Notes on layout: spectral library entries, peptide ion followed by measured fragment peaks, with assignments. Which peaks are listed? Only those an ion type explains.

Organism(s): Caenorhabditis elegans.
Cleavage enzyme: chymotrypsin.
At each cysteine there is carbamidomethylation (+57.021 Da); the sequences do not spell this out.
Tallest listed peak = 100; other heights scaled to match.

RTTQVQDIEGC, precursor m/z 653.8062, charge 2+
133.043 = 8 (C(cam) immonium)
179.049 = 61 (y1+)
216.098 = 2 (internal QD-CO)
218.060 = 5 (y2-H2O+)
228.135 = 2 (internal QV)
236.070 = 51 (y2+)
244.093 = 5 (internal QD)
343.161 = 4 (internal VQD)
347.103 = 15 (y3-H2O+)
357.176 = 3 (internal QDI)
359.203 = 1 (b3+)
365.113 = 2 (y3+)
415.212 = 2 (b7++)
459.268 = 2 (a4+)
478.200 = 2 (y4+)
487.263 = 16 (b4+)
558.337 = 10 (a5+)
569.305 = 2 (b5-NH3+)
586.332 = 19 (b5+)
686.394 = 7 (a6+)
714.391 = 11 (b6+)
812.391 = 11 (b7-NH3+)
829.418 = 100 (b7+)
914.504 = 2 (a8+)
942.502 = 22 (b8+)
1043.547 = 28 (a9+)
1054.519 = 3 (b9-NH3+)
1071.543 = 35 (b9+)
1100.570 = 6 (a10+)
1128.567 = 13 (b10+)
Chance of being right: 99%

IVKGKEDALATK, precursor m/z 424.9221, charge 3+
129.102 = 100 (y1-H2O+)
130.086 = 20 (y1-NH3+)
145.097 = 2 (internal AT-CO)
147.113 = 25 (y1+)
157.133 = 3 (internal AL-CO)
173.092 = 4 (internal AT)
185.129 = 6 (internal AL)
185.165 = 65 (a2+)
186.124 = 14 (internal KG)
187.072 = 2 (internal DA)
213.160 = 10 (b2+)
228.171 = 7 (internal VK)
230.150 = 12 (y2-H2O+)
245.077 = 2 (internal ED)
248.161 = 37 (y2+)
256.166 = 2 (internal ALA)
298.104 = 2 (internal EDA-H2O)
300.156 = 6 (internal DAL)
301.187 = 5 (y3-H2O+)
314.219 = 9 (internal KGK)
315.168 = 4 (internal GKE)
316.114 = 8 (internal EDA)
319.198 = 27 (y3+)
413.288 = 2 (internal VKGK)
429.199 = 4 (internal EDAL)
432.282 = 13 (y4+)
485.309 = 2 (y5-H2O+)
503.320 = 18 (y5+)
600.336 = 3 (y6-H2O+)
618.346 = 14 (y6+)
747.389 = 20 (y7+)
813.483 = 3 (a8+)
841.477 = 8 (b8+)
858.459 = 2 (y8-NH3+)
875.483 = 10 (y8+)
914.496 = 13 (y9-H2O+)
932.505 = 49 (y9+)
1042.590 = 8 (y10-H2O+)
1060.602 = 44 (y10+)
1141.656 = 2 (y11-H2O+)
1159.670 = 11 (y11+)
Chance of being right: 99%